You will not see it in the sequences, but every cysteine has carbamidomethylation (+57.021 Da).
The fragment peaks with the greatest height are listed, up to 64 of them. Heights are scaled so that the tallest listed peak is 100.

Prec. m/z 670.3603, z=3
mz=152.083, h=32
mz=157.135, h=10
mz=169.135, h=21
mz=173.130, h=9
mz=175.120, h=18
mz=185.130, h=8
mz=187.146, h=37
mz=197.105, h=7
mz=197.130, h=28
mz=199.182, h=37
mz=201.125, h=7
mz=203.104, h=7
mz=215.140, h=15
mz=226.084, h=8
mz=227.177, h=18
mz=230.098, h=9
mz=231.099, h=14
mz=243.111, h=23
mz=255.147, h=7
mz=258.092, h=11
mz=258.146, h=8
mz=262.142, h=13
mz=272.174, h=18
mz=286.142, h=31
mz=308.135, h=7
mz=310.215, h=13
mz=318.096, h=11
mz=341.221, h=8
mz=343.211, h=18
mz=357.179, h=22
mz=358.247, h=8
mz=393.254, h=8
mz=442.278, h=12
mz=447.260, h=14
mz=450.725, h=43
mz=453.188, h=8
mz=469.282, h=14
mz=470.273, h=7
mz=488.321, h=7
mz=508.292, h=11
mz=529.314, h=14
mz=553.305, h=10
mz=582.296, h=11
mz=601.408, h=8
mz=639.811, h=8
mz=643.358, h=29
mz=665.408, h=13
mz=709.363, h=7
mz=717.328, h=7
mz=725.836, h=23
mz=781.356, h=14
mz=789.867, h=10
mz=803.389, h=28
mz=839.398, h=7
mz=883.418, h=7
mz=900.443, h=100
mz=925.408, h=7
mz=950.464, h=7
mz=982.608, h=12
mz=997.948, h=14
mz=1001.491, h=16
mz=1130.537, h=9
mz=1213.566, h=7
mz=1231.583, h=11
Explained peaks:
- 175.120: y1
- 272.174: y2
- 343.211: y3
- 442.278: y4
- 529.314: y5
- 643.358: y6
- 803.389: y7
- 900.443: y8
- 450.725: y8++
- 1001.491: y9
- 1130.537: y10
- 1231.583: y11
- 227.177: b2
- 341.221: b3
- 469.282: b4
- 665.408: b6
- 255.147: y2-NH3
- 883.418: y8-NH3
- 1213.566: y11-H2O
- 199.182: a2
- 169.135: internal-PV-CO
- 187.146: internal-IT-CO
- 197.130: internal-PV
- 203.104: internal-TE-CO
- 215.140: internal-IT
- 230.098: internal-PC-CO
- 231.099: internal-TE
- 243.111: internal-NQ
- 258.092: internal-PC
- 258.146: internal-SVA
- 310.215: internal-PVI
Best match: IINQPVITETPCNSVAPR
Posterior probability: 99%
Other contenders: n/a
PTMs: only the fixed ones
Chemical formula: C86H145N25O28S
Calculated mass: 2008.0412 Da
Source protein: Cuticle protein (A0A8R1WJL2)
Protein's organism: Bombyx mori
Order taken from the database: P5-V6

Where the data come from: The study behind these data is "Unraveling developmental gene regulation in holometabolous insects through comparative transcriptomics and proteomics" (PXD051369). The sample is from Bombyx mori. Sample details: material: whole animal; time: egg, freshly laid (white); stage: egg. Peptides were produced with trypsin as the protease. Acquisition: HCD on Orbitrap Exploris 480.